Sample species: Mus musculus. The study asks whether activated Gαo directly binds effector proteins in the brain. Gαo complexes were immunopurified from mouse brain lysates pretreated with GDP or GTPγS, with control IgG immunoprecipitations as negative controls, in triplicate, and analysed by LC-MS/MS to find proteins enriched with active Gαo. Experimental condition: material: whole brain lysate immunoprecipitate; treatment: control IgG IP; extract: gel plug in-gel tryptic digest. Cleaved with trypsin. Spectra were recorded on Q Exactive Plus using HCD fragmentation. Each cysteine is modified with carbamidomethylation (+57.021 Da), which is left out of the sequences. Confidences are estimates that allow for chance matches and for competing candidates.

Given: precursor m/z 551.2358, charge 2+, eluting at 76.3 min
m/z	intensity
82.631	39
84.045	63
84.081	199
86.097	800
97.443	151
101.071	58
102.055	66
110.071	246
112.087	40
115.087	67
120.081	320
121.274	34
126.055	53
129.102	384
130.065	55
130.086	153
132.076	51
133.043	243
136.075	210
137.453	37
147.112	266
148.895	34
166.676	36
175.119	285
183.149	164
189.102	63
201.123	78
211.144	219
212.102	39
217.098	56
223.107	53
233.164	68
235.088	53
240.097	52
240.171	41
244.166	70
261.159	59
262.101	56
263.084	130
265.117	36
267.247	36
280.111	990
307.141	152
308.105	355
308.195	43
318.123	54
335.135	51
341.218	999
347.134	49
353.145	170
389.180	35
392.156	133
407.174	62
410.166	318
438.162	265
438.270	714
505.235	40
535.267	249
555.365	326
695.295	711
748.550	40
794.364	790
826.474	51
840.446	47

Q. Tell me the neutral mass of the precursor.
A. Result 1100.457 Da; calc: (m/z − 1.00728) × 2.

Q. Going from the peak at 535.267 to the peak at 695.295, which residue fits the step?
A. The gap comes to 160.028. The residue that fits is cysteine (C) with carbamidomethylation, residue mass 160.031.

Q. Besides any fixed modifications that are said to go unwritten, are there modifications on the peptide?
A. No, none.

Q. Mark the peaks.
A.
* 280.111 = a2
* 86.097 = imm. L/I
* 794.364 = y6
* 695.295 = y5
* 308.105 = b2
* 120.081 = imm. F
* 175.119 = y1
* 535.267 = y4
* 133.043 = a1
* 201.123 = SL internal
* 407.174 = b3
* 318.123 = y2-17
* 112.087 = imm. R-17

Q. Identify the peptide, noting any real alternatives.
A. CFVCSLCR [95%]